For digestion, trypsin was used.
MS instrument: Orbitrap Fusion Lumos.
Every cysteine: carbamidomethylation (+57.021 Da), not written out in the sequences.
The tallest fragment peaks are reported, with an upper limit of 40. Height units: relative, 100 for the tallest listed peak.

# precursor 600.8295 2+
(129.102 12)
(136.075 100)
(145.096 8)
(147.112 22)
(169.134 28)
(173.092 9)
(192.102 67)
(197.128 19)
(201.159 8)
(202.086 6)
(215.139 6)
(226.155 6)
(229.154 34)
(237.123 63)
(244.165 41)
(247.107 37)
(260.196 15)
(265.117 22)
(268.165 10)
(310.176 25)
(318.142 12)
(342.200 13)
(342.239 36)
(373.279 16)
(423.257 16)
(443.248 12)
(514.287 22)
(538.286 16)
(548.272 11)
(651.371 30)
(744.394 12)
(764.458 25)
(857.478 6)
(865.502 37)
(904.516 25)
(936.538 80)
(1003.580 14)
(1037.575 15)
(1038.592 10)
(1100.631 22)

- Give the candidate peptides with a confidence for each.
  YTATLLDIYK
How sure: secure, 99%
Competing matches: none

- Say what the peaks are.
  y1-H2O+ (129.102), Imm-Y (136.075), internal TA-CO (145.096), y1+ (147.112), internal TA (173.092), internal TL-H2O (197.128), internal TL (215.139), a2+ (237.123), b2-H2O+ (247.107), b2+ (265.117), y2+ (310.176), b3-H2O+ (318.142), internal LLD (342.200), y3+ (423.257), internal TLLD (443.248), y4+ (538.286), y5+ (651.371), y6+ (764.458), y7+ (865.502), y8+ (936.538), y9+ (1037.575)

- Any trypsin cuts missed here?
  No site was missed.

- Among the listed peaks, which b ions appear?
  b2.

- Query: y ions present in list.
  y1, y2, y3, y4, y5, y6, y7, y8 and y9.